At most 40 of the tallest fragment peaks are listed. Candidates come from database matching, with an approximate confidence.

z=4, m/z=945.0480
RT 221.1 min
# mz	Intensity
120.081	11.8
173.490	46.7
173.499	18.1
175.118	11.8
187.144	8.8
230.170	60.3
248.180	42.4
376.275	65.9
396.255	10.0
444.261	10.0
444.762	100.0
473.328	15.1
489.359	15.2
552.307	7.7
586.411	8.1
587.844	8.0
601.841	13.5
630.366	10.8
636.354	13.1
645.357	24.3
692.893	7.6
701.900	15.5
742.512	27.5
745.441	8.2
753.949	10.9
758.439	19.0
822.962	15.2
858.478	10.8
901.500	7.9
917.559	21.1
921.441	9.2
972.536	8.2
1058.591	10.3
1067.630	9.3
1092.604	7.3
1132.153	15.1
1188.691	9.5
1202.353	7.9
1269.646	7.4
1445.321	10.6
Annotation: 175.118: y1 | 742.512: y4 | 753.949: y11^2+ | 917.559: y14^2+ | 1445.321: y25^2+ | 444.762: b4^2+ | 552.307: b7^2+ | 601.841: b8^2+ | 645.357: b9^2+ | 701.900: b10^2+ | 758.439: b11^2+ | 822.962: b12^2+ | 858.478: b13^2+ | 972.536: b15^2+ | 745.441: y11-NH3^2+ | 636.354: b9-H2O^2+ | 692.893: b10-H2O^2+ | 230.170: intact tag
Best match: [TMT6plex]-K[TMT6plex]EGN[Deamidated]ASGVSLLEALDTILPPTRPTDK[TMT6plex]PLR
Confidence: 90%
Calculated monoisotopic mass: 3776.1656 Da; Precursor error: -0.7 ppm; Bonds covered: 12 of 28; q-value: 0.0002; Stretches of unproven order: K1-N4, A5-G7, L14-D15, T16-L18, P19-D25, K26-L28

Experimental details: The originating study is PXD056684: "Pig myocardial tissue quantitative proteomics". Organism: Sus scrofa domesticus. Conditions of this sample: strain: Large White; material: myocardial tissue. enzyme=trypsin. Acquisition details: instrument Orbitrap Fusion, fragmentation HCD.